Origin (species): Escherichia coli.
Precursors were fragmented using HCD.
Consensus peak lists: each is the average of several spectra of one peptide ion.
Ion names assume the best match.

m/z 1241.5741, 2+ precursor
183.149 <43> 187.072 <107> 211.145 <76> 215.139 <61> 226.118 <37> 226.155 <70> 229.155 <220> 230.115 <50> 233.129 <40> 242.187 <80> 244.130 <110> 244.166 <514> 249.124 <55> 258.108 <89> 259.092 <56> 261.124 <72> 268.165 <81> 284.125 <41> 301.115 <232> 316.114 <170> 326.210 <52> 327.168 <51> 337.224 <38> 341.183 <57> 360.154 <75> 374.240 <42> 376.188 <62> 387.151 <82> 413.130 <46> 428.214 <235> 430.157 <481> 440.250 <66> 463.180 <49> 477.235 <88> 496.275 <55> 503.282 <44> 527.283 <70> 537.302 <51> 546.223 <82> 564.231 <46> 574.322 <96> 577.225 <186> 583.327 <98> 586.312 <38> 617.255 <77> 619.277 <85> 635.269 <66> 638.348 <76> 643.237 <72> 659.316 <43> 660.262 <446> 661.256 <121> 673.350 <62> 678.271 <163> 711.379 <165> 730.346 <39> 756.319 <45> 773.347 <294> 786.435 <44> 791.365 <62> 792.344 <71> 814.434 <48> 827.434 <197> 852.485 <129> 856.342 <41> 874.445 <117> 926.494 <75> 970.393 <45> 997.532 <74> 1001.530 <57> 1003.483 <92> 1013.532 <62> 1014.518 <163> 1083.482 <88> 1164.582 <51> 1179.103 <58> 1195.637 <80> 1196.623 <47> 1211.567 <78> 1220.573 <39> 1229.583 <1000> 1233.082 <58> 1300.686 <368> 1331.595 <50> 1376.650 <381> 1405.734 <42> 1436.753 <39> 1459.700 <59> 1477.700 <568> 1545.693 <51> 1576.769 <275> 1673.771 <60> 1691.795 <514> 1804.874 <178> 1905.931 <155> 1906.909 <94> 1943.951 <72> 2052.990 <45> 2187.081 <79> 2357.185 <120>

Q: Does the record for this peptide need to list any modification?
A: Yes. Modification entry: carbamylation on the N-terminus.

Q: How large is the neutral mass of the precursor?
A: Mass (neutral) 2481.134 Da, computed as (m/z − 1.00728) × 2.

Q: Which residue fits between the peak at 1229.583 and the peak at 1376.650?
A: Gap of 147.067 observed, consistent with residue mass 147.068 for phenylalanine (F).

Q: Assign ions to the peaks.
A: 374.240 y3, 503.282 y4, 574.322 y5, 711.379 y6, 874.445 y7, 1003.483 y8, 1229.583 y10, 1376.650 y11, 1477.700 y12, 1576.769 y13, 1691.795 y14, 1804.874 y15, 1905.931 y16, 2052.990 y17, 301.115 b3, 430.157 b4, 577.225 b5, 678.271 b6, 791.365 b7, 242.187 y2-H2O, 1211.567 y10-H2O, 1459.700 y12-H2O, 730.346 y12-H2O^2, 1673.771 y14-H2O, 660.262 b6-H2O, 773.347 b7-H2O, 187.072 int. GE, 215.139 int. TI, 249.124 int. FT, 259.092 int. EE, 316.114 int. GEE, 428.214 int. AENL, 463.180 int. GEEF, 477.235 int. FTID, 661.256 b6-H2O+i, 1906.909 y16+i

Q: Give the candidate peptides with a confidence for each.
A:
#1 (carb)-AGEEFTIDVTFPEEYHAENLK - 99%